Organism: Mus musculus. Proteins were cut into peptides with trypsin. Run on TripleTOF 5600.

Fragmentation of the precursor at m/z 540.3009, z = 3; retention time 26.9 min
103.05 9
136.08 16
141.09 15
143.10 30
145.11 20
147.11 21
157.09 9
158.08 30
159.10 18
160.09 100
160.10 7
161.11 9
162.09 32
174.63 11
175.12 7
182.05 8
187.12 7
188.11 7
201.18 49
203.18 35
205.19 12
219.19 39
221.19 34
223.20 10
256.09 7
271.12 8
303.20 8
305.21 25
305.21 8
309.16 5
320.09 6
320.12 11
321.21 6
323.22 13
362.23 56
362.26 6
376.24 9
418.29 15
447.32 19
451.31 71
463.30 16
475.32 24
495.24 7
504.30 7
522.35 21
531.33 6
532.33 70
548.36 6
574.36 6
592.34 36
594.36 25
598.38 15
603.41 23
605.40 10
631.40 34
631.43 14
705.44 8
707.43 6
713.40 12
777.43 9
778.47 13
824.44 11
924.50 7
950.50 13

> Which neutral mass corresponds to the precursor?
1617.881 Da, found by subtracting 1.00728 from the m/z and multiplying the difference by 3.

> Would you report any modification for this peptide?
The answer is yes: an iTRAQ 8-plex tag on the N-terminus, oxidation on M8 and an iTRAQ 8-plex tag on K10.

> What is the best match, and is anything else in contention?
[+304.2054]-GIGVFGDM[+15.9949]AK[+304.2054]
ID confidence: very strong, 99%
Other candidates: none

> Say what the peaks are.
intact tag = 305.21; internal-GDM[+15.9949] = 320.09; b1 = 362.23; a2 = 447.32; y1 = 451.31; b2 = 475.32; y2 = 522.35; b3 = 532.33; a4 = 603.41; b4 = 631.40; y5-CH4SO = 777.43; b5 = 778.47; y6-CH4SO = 924.50

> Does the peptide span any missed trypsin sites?
Missed sites: 0.

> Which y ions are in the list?
y1 and y2.

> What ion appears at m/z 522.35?
For m/z 522.35, the assignment is y2: the last 2 residues (AK), charge 1+.

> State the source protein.
Methionine--tRNA ligase, cytoplasmic (Mars1, Q68FL6), residues 601 to 610.